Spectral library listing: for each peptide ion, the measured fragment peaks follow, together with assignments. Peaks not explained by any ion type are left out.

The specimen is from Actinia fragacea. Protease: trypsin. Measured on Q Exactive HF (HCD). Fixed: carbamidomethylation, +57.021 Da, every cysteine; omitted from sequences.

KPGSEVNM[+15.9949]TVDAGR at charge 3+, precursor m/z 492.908
  101.071(117) [int(AG-28)]
  102.055(134) [immonium E]
  104.053(456) [immonium M]
  112.087(43) [immonium R-17]
  129.065(33) [int(AG)]
  155.081(63) [int(PG)]
  158.092(80) [y1-17]
  173.128(122) [int(TV-28)]
  175.118(270) [y1]
  183.112(52) [int(TV-18)]
  187.107(36) [int(VD-28)]
  189.086(60) [int(SE-28)]
  199.071(41) [int(SE-18)]
  201.123(91) [int(TV)]
  215.102(49) [int(VD)]
  215.111(78) [y2-17]
  217.081(78) [int(SE)]
  226.154(55) [b2]
  232.140(79) [y2]
  242.112(40) [int(PGS)]
  244.092(35) [int(DAG)]
  286.150(43) [y3-17]
  303.176(815) [y3]
  316.149(33) [int(SEV)]
  371.154(148) [int(PGSE)]
  401.176(51) [y4-17]
  418.202(999) [y4]
  470.222(90) [int(PGSEV)]
  481.237(34) [b5-18]
  499.248(199) [b5]
  517.271(846) [y5]
  570.321(53) [a6]
  598.316(183) [b6]
  618.318(504) [y6]
  859.393(177) [b8]
  861.386(72) [y8-18]
  879.397(67) [y8]
  942.428(96) [b9-18]
  960.438(97) [b9]
Posterior probability: 0.99

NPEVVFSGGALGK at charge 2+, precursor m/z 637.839
  102.055(202) [immonium E]
  120.080(361) [immonium F]
  129.102(336) [y1-18]
  130.086(95) [y1-17]
  147.112(200) [y1]
  184.107(90) [a2]
  186.123(338) [y2-18]
  195.076(258) [b2-17]
  202.081(95) [int(SGG)]
  204.134(210) [y2]
  212.102(711) [b2]
  273.118(81) [int(SGGA)]
  317.218(185) [y3]
  323.133(104) [b3-18]
  324.117(327) [b3-17]
  326.169(208) [int(PEV)]
  341.144(515) [b3]
  388.254(85) [y4]
  423.185(260) [b4-17]
  440.210(237) [b4]
  445.276(73) [y5]
  502.293(209) [y6]
  580.816(136) [y12^2+]
  589.328(482) [y7]
  628.835(146) [p-18^2+]
  736.396(999) [y8]
  835.463(886) [y9]
  934.530(512) [y10]
  1063.572(169) [y11]
Posterior probability: 0.99

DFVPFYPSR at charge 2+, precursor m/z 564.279
  112.087(13) [immonium R-17]
  120.081(67) [immonium F]
  136.075(38) [immonium Y]
  175.118(40) [y1]
  217.133(140) [int(PF-28)]
  235.107(639) [a2]
  245.127(150) [int(PF)]
  263.101(530) [b2]
  342.176(88) [y3-17]
  359.202(142) [y3]
  383.696(204) [y6^2+]
  408.190(43) [int(PFY)]
  505.239(32) [y4-17]
  522.265(223) [y4]
  669.332(207) [y5]
  748.372(17) [y6-18]
  749.361(39) [y6-17]
  766.384(999) [y6]
  865.454(52) [y7]
Posterior probability: 0.99

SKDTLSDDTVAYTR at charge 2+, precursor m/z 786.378
  171.112(148) [int(VA)]
  175.118(68) [y1]
  199.107(80) [b2-17]
  216.133(350) [b2]
  244.128(87) [int(KD)]
  276.166(65) [y2]
  313.148(63) [b3-18]
  331.159(222) [b3]
  432.205(108) [b4]
  510.263(78) [y4]
  517.296(97) [a5]
  527.279(71) [b5-18]
  545.291(84) [b5]
  710.379(188) [y6]
  777.377(96) [p-18^2+]
  825.402(216) [y7]
  940.431(204) [y8]
  1027.466(999) [y9]
  1140.542(408) [y10]
  1241.596(428) [y11]
  1338.603(79) [y12-18]
  1339.605(83) [y12-17]
  1356.622(551) [y12]
Posterior probability: 0.99

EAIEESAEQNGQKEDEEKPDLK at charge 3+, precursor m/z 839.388
  102.055(153) [a1]
  129.102(183) [y1-18]
  147.112(112) [y1]
  173.092(337) [a2]
  183.076(204) [b2-18]
  201.086(999) [b2]
  213.086(49) [int(PD)]
  215.139(160) [int(IE-28)]
  241.082(80) [int(EE-18)]
  243.133(344) [int(IE)]
  259.092(160) [int(EE)]
  260.196(421) [y2]
  296.159(293) [b3-18]
  314.169(200) [b3]
  326.169(72) [int(PDL)]
  417.156(66) [int(EESA)]
  425.202(82) [b4-18]
  443.216(73) [b4]
  454.263(95) [y4-18]
  472.275(567) [y4]
  554.243(58) [b5-18]
  600.368(133) [y5]
  708.348(95) [y12^2+]
  729.411(84) [y6]
  765.372(98) [y13^2+]
  765.868(133) [y13^2+ M+1]
  820.887(125) [y14-17^2+]
  829.404(183) [y14^2+]
  833.714(46) [p-17^3+]
  858.455(99) [y7]
  884.914(107) [y15-18^2+]
  885.412(136) [y15-17^2+]
  893.919(155) [y15^2+]
  920.931(57) [y16-17^2+]
  929.438(305) [y16^2+]
  950.391(69) [b17-17^2+]
  963.958(46) [y17-18^2+]
  964.439(165) [y17-17^2+]
  972.960(595) [y17^2+]
  1028.474(199) [y18-18^2+]
  1037.476(551) [y18^2+]
  1092.994(263) [y19-18^2+]
  1101.998(705) [y19^2+]
  1120.485(53) [b20-17^2+]
  1158.543(179) [y20^2+]
  1230.618(113) [y10]
  1415.694(82) [y12]
Posterior probability: 0.99

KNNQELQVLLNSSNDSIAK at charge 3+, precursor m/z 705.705
  101.071(289) [immonium Q]
  129.102(375) [y1-18]
  130.086(71) [y1-17]
  147.112(166) [y1]
  200.139(115) [y2-18]
  218.149(163) [y2]
  226.117(85) [b2-17]
  315.167(103) [y6-18^2+]
  418.264(132) [y4]
  428.217(301) [b7^2+]
  469.235(89) [b8-17^2+]
  477.751(163) [b8^2+]
  533.290(128) [y5]
  614.286(321) [b5]
  727.366(167) [b6]
  734.363(259) [y7]
  821.394(353) [y8]
  838.401(100) [b7-17]
  855.426(814) [b7]
  918.411(338) [y9-17]
  935.437(999) [y9]
  954.497(691) [b8]
  1048.521(567) [y10]
  1067.577(336) [b9]
  1144.579(126) [y11-17]
  1161.601(152) [y11]
  1180.656(91) [b10]
Posterior probability: 0.99